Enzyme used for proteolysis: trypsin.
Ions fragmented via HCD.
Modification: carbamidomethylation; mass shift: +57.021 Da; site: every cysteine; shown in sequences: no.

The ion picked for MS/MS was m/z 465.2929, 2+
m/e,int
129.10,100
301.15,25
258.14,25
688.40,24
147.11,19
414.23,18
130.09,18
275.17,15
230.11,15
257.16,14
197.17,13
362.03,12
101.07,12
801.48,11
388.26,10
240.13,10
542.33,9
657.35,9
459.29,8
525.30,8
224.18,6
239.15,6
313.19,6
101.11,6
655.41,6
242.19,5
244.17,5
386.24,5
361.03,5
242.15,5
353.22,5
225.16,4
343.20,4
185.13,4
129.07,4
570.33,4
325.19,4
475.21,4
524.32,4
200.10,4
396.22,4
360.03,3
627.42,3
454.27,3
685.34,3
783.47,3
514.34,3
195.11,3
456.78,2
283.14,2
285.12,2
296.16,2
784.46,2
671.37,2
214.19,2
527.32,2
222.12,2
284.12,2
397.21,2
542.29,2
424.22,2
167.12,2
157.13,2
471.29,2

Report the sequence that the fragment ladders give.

A neutral mass of 928.571 Da follows from the precursor at m/z 465.2929 with charge 2+.

y ladder, read from the C-terminal end, beginning with water plus a proton (19.018):
y1 147.11: +128.09 = K
y2 275.17: +128.06 = Q
y3 388.26: +113.09 = L/I
y4 459.29: +71.03 = A
y6 688.40: +229.11 = a gap that may be Q + T (this step gives no order)
y7 801.48: +113.08 = L/I
Difference between MH+ and the last y ion: 128.10 = K

b series, N-terminal residue first, counted from a proton (1.007):
b2 242.19: +241.18 = a gap that may be K + L/I (this step gives no order)
b4 471.29: +229.10 = a gap that may be Q + T (this step gives no order)
b5 542.33: +71.04 = A
b6 655.41: +113.08 = L/I
b7 783.47: +128.06 = Q
Taking water and the last b ion from MH+ leaves 128.10 = K

Result: KL[gap 229.10]ALQK, incomplete where a mass is shown. L stands for leucine or isoleucine, which have the same mass.

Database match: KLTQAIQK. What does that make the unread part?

- TQ: calculated 229.106, observed 229.10
The whole peptide comes to 928.571 Da, against 928.571 measured.

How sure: very high
Annotated peaks: imm Q at 101.07 | a1 at 101.11 | y1-H2O at 129.10 | y1-NH3 at 130.09 | y1 at 147.11 | a2 at 214.19 | b2-H2O at 224.18 | b2-NH3 at 225.16 | b2 at 242.19 | y2-H2O at 257.16 | y2-NH3 at 258.14 | y2 at 275.17 | internal TQA-H2O at 283.14 | internal TQA at 301.15 | internal QAI at 313.19 | internal LTQ-H2O at 325.19 | internal LTQ at 343.20 | y3 at 388.26 | internal LTQA at 414.23 | b4-NH3 at 454.27 | prec-NH3 2+ at 456.78 | y4 at 459.29 | b4 at 471.29 | a5 at 514.34 | b5-H2O at 524.32 | b5-NH3 at 525.30 | b5 at 542.33 | y5-NH3 at 570.33 | a6 at 627.42 | b6 at 655.41 | y6-NH3 at 671.37 | y6 at 688.40 | b7 at 783.47 | y7-NH3 at 784.46 | y7 at 801.48